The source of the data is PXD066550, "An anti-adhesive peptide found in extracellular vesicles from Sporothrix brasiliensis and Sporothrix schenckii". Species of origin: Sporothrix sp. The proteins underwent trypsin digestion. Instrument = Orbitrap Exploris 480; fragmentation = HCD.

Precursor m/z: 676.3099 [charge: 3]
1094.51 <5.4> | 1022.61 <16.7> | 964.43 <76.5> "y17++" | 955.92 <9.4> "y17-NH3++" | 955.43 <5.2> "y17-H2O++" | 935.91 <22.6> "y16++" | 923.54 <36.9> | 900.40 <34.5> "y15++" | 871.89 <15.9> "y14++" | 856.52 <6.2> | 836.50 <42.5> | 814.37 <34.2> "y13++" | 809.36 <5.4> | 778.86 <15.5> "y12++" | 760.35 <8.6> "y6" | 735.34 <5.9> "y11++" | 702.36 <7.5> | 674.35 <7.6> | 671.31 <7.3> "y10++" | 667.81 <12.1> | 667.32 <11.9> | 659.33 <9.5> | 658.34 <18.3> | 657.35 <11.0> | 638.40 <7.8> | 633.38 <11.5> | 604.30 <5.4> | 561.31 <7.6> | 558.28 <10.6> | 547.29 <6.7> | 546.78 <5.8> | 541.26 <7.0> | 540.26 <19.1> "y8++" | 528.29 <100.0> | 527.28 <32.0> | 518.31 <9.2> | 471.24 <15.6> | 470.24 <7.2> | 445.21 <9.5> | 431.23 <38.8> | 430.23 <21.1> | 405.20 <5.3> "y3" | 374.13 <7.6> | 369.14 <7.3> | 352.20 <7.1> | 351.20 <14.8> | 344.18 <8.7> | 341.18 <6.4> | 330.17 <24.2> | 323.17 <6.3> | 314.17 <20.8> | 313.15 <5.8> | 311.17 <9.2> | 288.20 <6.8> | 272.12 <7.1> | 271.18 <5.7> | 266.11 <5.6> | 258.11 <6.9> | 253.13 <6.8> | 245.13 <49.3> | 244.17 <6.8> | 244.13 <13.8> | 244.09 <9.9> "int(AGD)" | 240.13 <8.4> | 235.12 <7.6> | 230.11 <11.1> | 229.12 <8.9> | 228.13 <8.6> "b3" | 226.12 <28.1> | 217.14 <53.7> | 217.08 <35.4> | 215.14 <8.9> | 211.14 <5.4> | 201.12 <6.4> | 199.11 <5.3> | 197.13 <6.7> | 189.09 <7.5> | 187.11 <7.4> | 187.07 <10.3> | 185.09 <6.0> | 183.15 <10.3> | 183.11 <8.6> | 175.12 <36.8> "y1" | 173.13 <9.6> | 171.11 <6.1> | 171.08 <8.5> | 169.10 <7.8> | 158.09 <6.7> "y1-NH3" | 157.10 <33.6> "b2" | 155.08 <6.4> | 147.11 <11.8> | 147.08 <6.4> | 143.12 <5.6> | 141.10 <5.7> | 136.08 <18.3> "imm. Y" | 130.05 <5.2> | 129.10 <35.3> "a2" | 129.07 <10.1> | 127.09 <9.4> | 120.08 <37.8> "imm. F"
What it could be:
1. VGAGDASQFDRYPEETER: 99%
Mods: none
Formula: C85H127N25O33
Precursor error: +2.5 ppm
Matched intensity: 30%
Measured neutral mass: 2025.908 Da